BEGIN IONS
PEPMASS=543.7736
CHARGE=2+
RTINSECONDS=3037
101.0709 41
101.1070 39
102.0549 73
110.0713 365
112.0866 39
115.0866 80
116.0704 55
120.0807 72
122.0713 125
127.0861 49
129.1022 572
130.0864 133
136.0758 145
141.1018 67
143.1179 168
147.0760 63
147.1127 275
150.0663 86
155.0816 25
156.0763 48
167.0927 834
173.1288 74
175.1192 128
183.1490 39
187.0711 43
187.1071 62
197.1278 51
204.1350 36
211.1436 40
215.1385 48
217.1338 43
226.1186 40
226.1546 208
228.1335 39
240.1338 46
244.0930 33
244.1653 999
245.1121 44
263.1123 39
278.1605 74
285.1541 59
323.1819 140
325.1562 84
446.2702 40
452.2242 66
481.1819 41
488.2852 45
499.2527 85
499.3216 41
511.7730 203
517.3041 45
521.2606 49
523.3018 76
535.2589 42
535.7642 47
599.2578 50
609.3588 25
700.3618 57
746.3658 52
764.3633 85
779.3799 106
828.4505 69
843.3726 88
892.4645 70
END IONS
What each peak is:
ion	m/z
y2	244.1653
a1	167.0927
y1-H2O	129.1022
H immonium	110.0713
y1	147.1127
y2-H2O	226.1546
parent-CH4SO²⁺	511.7730
b2	323.1819
y1-NH3	130.0864
b6-CH4SO	779.3799
b6	843.3726
y6	764.3633
E immonium	102.0549
F immonium	120.0807
y7	892.4645
b3	452.2242
y6-CH4SO	700.3618
b4	599.2578
parent-NH3²⁺ 13C	535.7642
y4	488.2852
parent-NH3²⁺	535.2589
K immonium	101.1070
Likeliest peptide: [+57.0215]-HKEM[+15.9949]PFPK
Posterior probability: 60%
Lower-ranked matches: H[+57.0215]KEM[+15.9949]PFPK (30%)
Protein: Beta-casein (CSN2, P02666)
Taxon: Bos taurus
Precursor neutral mass: 1085.533 Da

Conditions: Organism of origin: Homo sapiens. Experimental condition: material: skin stratum corneum (tape strip); clinical group: normal skin. Digestion: trypsin. Run on Q Exactive, fragmented with HCD.